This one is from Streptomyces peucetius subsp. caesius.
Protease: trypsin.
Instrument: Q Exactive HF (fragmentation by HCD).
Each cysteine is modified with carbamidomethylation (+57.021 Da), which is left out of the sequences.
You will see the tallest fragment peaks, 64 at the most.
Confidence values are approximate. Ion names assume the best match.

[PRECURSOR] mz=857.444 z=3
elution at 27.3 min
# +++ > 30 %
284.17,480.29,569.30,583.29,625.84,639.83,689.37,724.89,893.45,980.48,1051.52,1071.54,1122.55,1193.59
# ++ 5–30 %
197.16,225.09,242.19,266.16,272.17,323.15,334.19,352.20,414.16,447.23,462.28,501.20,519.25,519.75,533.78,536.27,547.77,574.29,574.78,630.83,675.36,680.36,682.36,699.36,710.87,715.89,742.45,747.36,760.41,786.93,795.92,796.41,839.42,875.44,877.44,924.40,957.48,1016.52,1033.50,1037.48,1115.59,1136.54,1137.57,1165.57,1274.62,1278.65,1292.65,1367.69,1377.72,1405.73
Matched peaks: 284.17 = y2 +HK | 480.29 = y4 +PV | 682.36 = y6 +SD | 893.45 = y8 +PN | 447.23 = y8^2 | 980.48 = y9 +S | 1051.52 = y10 +A | 1122.55 = y11 +A | 1193.59 = y12 +A | 1292.65 = y13 +V | 1405.73 = y14 +L | 242.19 = b2 +KI | 957.48 = b9 | 547.77 = b10^2 +H | 1165.57 = b11 +A | 583.29 = b11^2 | 1278.65 = b12 +L | 639.83 = b12^2 | 1377.72 = b13 +V | 689.37 = b13^2 | 724.89 = b14^2 +A | 760.41 = b15^2 +A | 795.92 = b16^2 +A | 266.16 = y2-H2O | 462.28 = y4-H2O | 875.44 = y8-H2O | 1033.50 = y10-H2O | 574.29 = b11-H2O^2 | 574.78 = b11-NH3^2 | 630.83 = b12-H2O^2 | 680.36 = b13-H2O^2 | 715.89 = b14-H2O^2 | 323.15 = int(GGHA) | 334.19 = int(PVH) | 414.16 = int(PNSD)
Suggested sequence: KITAYHEGGHALVAAASPNSDPVHK
Est. probability: 99%
Close rivals: -
Modifications: none
Elemental formula: C113H176N34O35
Matched intensity: 70%
Source protein: ATP-dependent zinc metalloprotease FtsH (ftsH, A0ABY6I9C2)
Location: 428-452
Species: Streptomyces peucetius
Precursor neutral mass: 2569.310 Da